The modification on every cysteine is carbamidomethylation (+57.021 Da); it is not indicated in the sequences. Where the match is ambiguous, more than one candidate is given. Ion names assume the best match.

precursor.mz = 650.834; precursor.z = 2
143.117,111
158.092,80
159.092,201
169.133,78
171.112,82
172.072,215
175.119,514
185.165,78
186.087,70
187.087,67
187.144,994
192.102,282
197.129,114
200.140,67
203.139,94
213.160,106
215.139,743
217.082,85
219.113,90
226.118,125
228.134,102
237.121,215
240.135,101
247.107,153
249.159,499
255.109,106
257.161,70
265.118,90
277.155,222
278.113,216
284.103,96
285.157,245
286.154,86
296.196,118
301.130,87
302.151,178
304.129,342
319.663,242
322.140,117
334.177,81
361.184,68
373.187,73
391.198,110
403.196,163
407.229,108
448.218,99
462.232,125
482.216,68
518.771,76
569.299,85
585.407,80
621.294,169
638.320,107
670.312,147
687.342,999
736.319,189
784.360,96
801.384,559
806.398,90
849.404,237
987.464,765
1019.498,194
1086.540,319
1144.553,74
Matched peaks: y6+ at 687.342; a2+ at 187.144; y8+ at 987.464; b2+ at 215.139; y7+ at 801.384; y1+ at 175.119; y9+ at 1086.540; Imm-W at 159.092; y6-NH3+ at 670.312; int(PQ) at 226.118; y4+ at 462.232; b3-H2O+ at 296.196; b2-H2O+ at 197.129; int(LV) at 213.160; y7-NH3+ at 784.360; int(WN) at 301.130; y2-H2O+ at 286.154; y1-NH3+ at 158.092; int(LV-CO) at 185.165; y3+ at 361.184
Sequence: TLVWNPQTGER 0.99
Mods: none
Calculated mass: 1299.6571 Da
Source protein: Protein transport protein SEC31 (MMYC01_205416, A0A175W258)
Measured neutral mass: 1299.653 Da
Order taken from the database: T1-L2, P6-Q7, G9-E10

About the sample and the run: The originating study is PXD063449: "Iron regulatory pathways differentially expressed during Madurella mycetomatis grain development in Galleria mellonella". The specimen is from Madurella mycetomatis. Conditions of this sample: strain: MM55; material: mycelia; treatment: iron limitation; time: 7 days; medium: iron-deplete yeast nitrogen base with glucose and glutamine, pH 6.5; extract: SDS lysate, FASP tryptic digest. Proteins were proteolysed with trypsin. Fragment spectra were generated by HCD and measured on Q Exactive.